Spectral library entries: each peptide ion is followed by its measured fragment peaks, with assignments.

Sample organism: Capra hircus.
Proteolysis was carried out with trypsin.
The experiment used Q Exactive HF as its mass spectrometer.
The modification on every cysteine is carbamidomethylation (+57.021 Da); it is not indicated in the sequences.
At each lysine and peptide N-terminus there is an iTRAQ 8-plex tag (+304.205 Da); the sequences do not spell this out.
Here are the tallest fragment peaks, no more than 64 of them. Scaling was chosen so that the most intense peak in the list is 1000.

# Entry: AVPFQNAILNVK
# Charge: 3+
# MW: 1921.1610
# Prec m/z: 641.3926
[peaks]
pk 101.071 100 <imm. Q>; pk 110.072 58; pk 136.076 52; pk 139.087 34;
pk 141.093 54; pk 145.100 58; pk 147.109 100; pk 149.117 52;
pk 158.093 35 <int(NA-CO)>; pk 159.105 24; pk 163.112 31; pk 175.119 48;
pk 186.088 30 <int(NA)>; pk 186.125 43; pk 199.181 24; pk 201.182 133;
pk 203.185 107; pk 205.191 67; pk 217.134 98 <int(PF-CO)>; pk 219.193 99;
pk 221.194 86; pk 223.201 53; pk 226.082 27; pk 227.427 51;
pk 228.135 46 <int(LN)>; pk 243.108 70 <int(QN)>; pk 245.129 66 <int(PF)>; pk 262.156 54;
pk 286.686 81; pk 305.209 78 <whole tag>; pk 314.147 24; pk 348.252 38 <a1>;
pk 368.748 25; pk 369.257 46; pk 373.187 128 <int(PFQ)>; pk 375.246 30;
pk 376.246 504 <b1>; pk 404.275 24; pk 424.255 28; pk 447.319 132 <a2>;
pk 450.314 26; pk 451.315 296 <y1>; pk 470.203 67; pk 474.313 61;
pk 475.314 1000 <b2>; pk 481.276 84; pk 487.230 98 <int(PFQN)>; pk 516.790 151;
pk 550.389 70 <y2>; pk 558.268 110 <int(PFQNA)>; pk 560.364 24; pk 582.324 25;
pk 605.389 25; pk 626.333 24; pk 638.860 29; pk 664.426 137 <y3>;
pk 691.444 29 <a4>; pk 719.433 148 <b4>; pk 777.512 120 <y4>; pk 847.497 111 <b5>;
pk 890.594 42 <y5>; pk 961.537 71 <b6>; pk 1004.584 25 <a7>; pk 1032.569 103 <b7>
$$$$
How sure: near certain, 99%

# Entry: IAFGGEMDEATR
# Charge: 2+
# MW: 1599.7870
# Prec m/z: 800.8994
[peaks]
pk 102.055 92 <imm. E>; pk 104.052 72 <imm. M>; pk 110.072 170; pk 112.087 121 <imm. R-NH3>;
pk 139.086 134; pk 141.092 328; pk 143.107 91; pk 145.101 322;
pk 147.109 537; pk 149.117 133; pk 158.093 216 <y1-NH3>; pk 159.104 159;
pk 163.111 162; pk 165.118 98; pk 175.119 781 <y1>; pk 187.071 69;
pk 201.182 511; pk 203.183 357; pk 205.190 169; pk 219.191 173;
pk 221.195 191; pk 227.407 117; pk 227.435 155; pk 244.093 104 <int(GGE)>;
pk 259.141 209 <y2-NH3>; pk 276.169 99 <y2>; pk 304.224 219; pk 305.207 348;
pk 323.220 124; pk 330.176 93 <y3-NH3>; pk 347.203 357 <y3>; pk 376.117 73 <int(EMD)>;
pk 390.298 244 <a1>; pk 391.166 77; pk 418.292 927 <b1>; pk 451.308 69;
pk 459.226 70 <y4-NH3>; pk 476.247 820 <y4>; pk 489.331 384 <b2>; pk 574.251 90 <y5-NH3>;
pk 608.400 107 <a3>; pk 637.247 68; pk 690.246 80; pk 722.315 168 <y6>;
pk 880.486 89; pk 908.366 93 <y8>; pk 909.371 95 <y8+i>; pk 965.393 316 <y9>;
pk 966.397 371 <y9+i>; pk 1112.469 186 <y10>; pk 1113.474 447; pk 1126.542 69;
pk 1158.654 67; pk 1166.494 81 <y11-NH3>; pk 1183.500 262 <y11>; pk 1184.504 985;
pk 1194.490 136; pk 1279.563 87; pk 1296.589 188; pk 1297.594 1000;
pk 1381.628 70; pk 1383.595 73; pk 1455.676 102; pk 1459.715 125
$$$$
How sure: near certain, 99%

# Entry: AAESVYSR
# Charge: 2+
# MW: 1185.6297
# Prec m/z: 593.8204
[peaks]
pk 102.055 86 <imm. E>; pk 110.071 358; pk 110.803 53; pk 112.087 75 <imm. R-NH3>;
pk 136.065 65; pk 136.075 326 <imm. Y>; pk 141.093 73; pk 145.100 106;
pk 147.109 144; pk 149.117 83; pk 158.093 128 <y1-NH3>; pk 159.104 104;
pk 163.111 165; pk 171.504 64; pk 175.120 439 <y1>; pk 201.181 328;
pk 203.183 272; pk 205.191 206; pk 219.193 133; pk 221.194 98;
pk 227.432 87; pk 236.809 57; pk 245.124 149 <y2-NH3>; pk 262.153 90 <y2>;
pk 270.108 83; pk 304.225 114; pk 305.208 78; pk 319.207 57;
pk 323.220 145; pk 341.146 107; pk 376.242 268; pk 408.190 184 <y3-NH3>;
pk 425.216 122 <y3>; pk 434.251 174; pk 447.283 97 <b2>; pk 524.281 53 <y4>;
pk 576.327 129 <b3>; pk 611.314 280 <y5>; pk 637.380 58; pk 645.345 87 <b4-H2O>;
pk 663.356 204 <b4>; pk 740.343 96 <y6>; pk 762.423 80 <b5>; pk 811.393 242 <y7>;
pk 822.397 73; pk 864.421 143; pk 882.434 1000; pk 883.450 83;
pk 1020.508 74; pk 1022.523 94; pk 1026.518 76; pk 1038.510 148;
pk 1040.533 216; pk 1044.540 193; pk 1046.534 72
$$$$
How sure: near certain, 99%

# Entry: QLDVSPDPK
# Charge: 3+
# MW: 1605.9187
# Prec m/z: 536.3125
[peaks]
pk 101.071 36 <imm. Q>; pk 110.072 31; pk 129.103 35; pk 139.087 46;
pk 141.091 72; pk 141.103 52; pk 143.102 55; pk 145.100 94;
pk 147.109 136; pk 149.116 52; pk 153.107 149; pk 157.097 74 <int(SP-CO)>;
pk 159.104 22; pk 161.621 24; pk 163.111 46; pk 167.082 27;
pk 185.092 288 <int(SP)>; pk 187.108 75 <int(VS)>; pk 201.106 25; pk 201.180 139;
pk 203.184 135; pk 205.190 63; pk 213.087 336 <int(PD)>; pk 215.123 24;
pk 217.137 64; pk 219.191 142; pk 221.194 124; pk 223.200 59;
pk 229.119 94 <int(LD)>; pk 251.170 21; pk 262.150 31; pk 274.186 40;
pk 274.687 542 <y2^2>; pk 282.109 26; pk 282.174 48; pk 284.125 23;
pk 284.179 30; pk 300.120 81; pk 302.135 30; pk 305.208 125 <whole tag>;
pk 322.235 29; pk 331.193 31; pk 357.178 24; pk 405.270 50 <a1>;
pk 432.263 44; pk 433.267 636 <b1>; pk 441.194 24; pk 443.200 22;
pk 450.309 22; pk 451.313 467 <y1>; pk 461.299 28; pk 518.358 49 <a2>;
pk 530.356 29 <y2-H2O>; pk 546.349 150 <b2>; pk 547.362 60; pk 548.366 1000 <y2>;
pk 644.351 41 <b3-NH3>; pk 660.383 48; pk 661.378 963 <b3>; pk 732.451 41 <a4>;
pk 760.444 189 <b4>; pk 819.482 27 <a5>; pk 829.465 44 <b5-H2O>; pk 847.481 77 <b5>
$$$$
How sure: near certain, 99%